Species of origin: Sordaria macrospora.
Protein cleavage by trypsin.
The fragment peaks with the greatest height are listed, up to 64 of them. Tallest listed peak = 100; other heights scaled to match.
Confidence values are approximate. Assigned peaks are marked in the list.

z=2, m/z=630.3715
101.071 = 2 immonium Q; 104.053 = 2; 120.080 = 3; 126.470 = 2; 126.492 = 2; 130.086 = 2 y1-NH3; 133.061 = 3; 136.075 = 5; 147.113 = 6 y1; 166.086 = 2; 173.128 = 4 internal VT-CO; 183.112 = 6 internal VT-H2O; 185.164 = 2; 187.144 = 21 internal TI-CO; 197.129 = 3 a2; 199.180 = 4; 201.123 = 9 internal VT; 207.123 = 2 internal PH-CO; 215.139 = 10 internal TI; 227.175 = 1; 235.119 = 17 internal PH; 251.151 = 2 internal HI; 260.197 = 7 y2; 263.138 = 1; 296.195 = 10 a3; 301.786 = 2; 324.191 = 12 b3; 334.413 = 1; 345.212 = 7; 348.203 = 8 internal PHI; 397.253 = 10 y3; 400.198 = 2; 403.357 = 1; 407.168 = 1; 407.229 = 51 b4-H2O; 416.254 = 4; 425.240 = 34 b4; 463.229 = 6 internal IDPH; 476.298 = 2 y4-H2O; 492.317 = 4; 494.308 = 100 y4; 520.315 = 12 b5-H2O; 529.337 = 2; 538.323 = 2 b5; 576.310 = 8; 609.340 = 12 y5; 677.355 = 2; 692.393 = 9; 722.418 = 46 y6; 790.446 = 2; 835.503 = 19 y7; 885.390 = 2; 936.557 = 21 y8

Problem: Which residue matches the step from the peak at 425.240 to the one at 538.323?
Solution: Observed 113.083, residue mass 113.084, matched to leucine or isoleucine (L/I).

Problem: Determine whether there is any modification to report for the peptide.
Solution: Yes: cyclisation to pyroglutamate on the N-terminus.

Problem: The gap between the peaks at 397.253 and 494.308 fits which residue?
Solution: Taking the difference yields 97.055, in agreement with proline (P), residue mass 97.053.

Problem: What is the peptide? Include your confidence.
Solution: (pyro)-QLVTIIDPHIK
ID confidence: very strong, 99%
Another precursor seems to contribute: ILEANNDDVLVYIAPTK (3+, m/z 630.01): b2 227.175, y3 345.212, y5 529.337, y6 692.393, b8 885.390